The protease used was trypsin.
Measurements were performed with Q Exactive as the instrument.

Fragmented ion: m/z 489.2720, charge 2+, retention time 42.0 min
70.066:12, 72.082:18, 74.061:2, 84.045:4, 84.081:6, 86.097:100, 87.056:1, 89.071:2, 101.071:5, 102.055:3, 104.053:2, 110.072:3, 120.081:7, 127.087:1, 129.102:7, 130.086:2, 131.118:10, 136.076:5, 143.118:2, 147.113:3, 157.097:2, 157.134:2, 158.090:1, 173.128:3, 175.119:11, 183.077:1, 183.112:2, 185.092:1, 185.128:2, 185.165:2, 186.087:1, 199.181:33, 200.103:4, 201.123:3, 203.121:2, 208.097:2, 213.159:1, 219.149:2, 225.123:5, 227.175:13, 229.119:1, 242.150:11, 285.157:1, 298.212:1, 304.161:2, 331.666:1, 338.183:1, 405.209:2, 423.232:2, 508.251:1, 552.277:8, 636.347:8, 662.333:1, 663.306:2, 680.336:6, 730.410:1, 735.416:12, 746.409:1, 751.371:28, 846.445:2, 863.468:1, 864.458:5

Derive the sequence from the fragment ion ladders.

Charge 2+ and m/z 489.2720 put the neutral mass of the precursor at 976.529 Da.

y ions, from the C-terminus, starting at water plus a proton (19.018):
y1 175.119: +156.101 = R
y2 304.161: +129.042 = E
y3 405.209: +101.048 = T
y4 552.277: +147.068 = F
y5 680.336: +128.059 = Q
y6 751.371: +71.035 = A
y7 864.458: +113.087 = L/I
Step from the last y ion to MH+: 113.08 = L/I

b series, reading in from the N-terminus, initial value a proton (1.007):
b2 227.175: +226.168 = perhaps L/I + L/I
b3 298.212: +71.037 = A

The peptide LLAQFTER is the match, with a theoretical mass of 976.534 Da. These steps cannot tell L from I.

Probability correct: 0.90
Ions assigned: {"immonium T": 74.061, "immonium E-H2O": 84.045, "immonium L/I": 86.097, "immonium Q": 101.071, "immonium E": 102.055, "immonium F": 120.081, "internal LA-CO": 157.134, "y1-NH3": 158.090, "y1": 175.119, "internal LA": 185.128, "a2": 199.181, "internal AQ": 200.103, "b2": 227.175, "b3": 298.212, "y2": 304.161, "y5-H2O^2+": 331.666, "y3": 405.209, "y4": 552.277, "y5-NH3": 663.306, "y5": 680.336, "y6": 751.371, "y7-H2O": 846.445, "y7": 864.458}